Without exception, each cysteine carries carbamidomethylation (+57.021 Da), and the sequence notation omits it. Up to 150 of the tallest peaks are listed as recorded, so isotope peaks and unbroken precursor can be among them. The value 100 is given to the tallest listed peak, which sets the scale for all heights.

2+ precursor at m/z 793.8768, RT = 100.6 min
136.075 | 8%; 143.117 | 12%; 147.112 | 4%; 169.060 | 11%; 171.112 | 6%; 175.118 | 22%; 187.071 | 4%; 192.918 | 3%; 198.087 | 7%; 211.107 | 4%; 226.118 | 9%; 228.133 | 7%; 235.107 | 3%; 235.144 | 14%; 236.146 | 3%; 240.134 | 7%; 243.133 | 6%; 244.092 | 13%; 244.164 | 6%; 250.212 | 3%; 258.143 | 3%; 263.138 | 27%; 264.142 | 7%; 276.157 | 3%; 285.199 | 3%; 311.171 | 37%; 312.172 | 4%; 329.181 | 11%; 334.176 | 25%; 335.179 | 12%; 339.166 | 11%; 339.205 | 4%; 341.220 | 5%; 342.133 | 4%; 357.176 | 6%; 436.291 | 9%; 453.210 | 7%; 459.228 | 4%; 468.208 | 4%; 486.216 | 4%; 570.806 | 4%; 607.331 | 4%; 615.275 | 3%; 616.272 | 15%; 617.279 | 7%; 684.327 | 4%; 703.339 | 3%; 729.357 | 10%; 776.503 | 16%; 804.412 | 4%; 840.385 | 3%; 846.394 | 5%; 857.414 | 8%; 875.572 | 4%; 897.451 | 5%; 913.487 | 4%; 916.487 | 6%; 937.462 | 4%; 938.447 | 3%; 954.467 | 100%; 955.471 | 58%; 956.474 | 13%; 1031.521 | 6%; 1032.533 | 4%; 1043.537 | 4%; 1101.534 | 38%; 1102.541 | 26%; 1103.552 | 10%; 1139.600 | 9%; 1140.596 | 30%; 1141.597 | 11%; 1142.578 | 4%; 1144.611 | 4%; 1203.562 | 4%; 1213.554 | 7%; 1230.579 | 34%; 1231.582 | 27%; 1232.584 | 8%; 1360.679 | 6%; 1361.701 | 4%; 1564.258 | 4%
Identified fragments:
136.075 → imm(Y)
143.117 → GI-CO internal
169.060 → b(2)-H2O
171.112 → GI internal
175.118 → y(1)
187.071 → b(2)
226.118 → PQ internal
228.133 → GGI internal
243.133 → IE internal
244.092 → b(3)
329.181 → a(4)
339.166 → b(4)-H2O
357.176 → b(4)
453.210 → y(3)
468.208 → b(5)-H2O
486.216 → b(5)
615.275 → b(6)-H2O
616.272 → y(4)
617.279 → y(4)+i
729.357 → y(5)
840.385 → b(8)-H2O
857.414 → y(6)
954.467 → y(7)
955.471 → y(7)+i
956.474 → y(7)+2i
1101.534 → y(8)
1102.541 → y(8)+i
1103.552 → y(8)+2i
1213.554 → y(9)-NH3
1230.579 → y(9)
1231.582 → y(9)+i
1232.584 → y(9)+2i
Matches:
* EGGIEFPQIYYDR (confident, 99%)
Modifications: none
Molecular formula: C73H103N17O23
Calculated monoisotopic mass: 1585.7413 Da
Precursor error: -1.4 ppm
Intensity explained: 59%
Bond coverage: 10 of 12
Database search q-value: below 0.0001
Source protein: Carotenoid-cleaving dioxygenase, mitochondrial (BCO2, Q9BYV7)
Protein positions: 460-472
Neutral mass: 1585.739 Da
Residues whose order the peaks leave open: E1-G2, Y11-D12

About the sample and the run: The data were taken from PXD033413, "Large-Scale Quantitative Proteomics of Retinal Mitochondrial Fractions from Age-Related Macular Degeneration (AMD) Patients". The specimen is from Homo sapiens. Experimental condition: material: retinal pigment epithelium, organelle-enriched fraction; clinical group: early AMD (Minnesota Grading System stage 2). Digested with trypsin. Instrument: Orbitrap Fusion Lumos.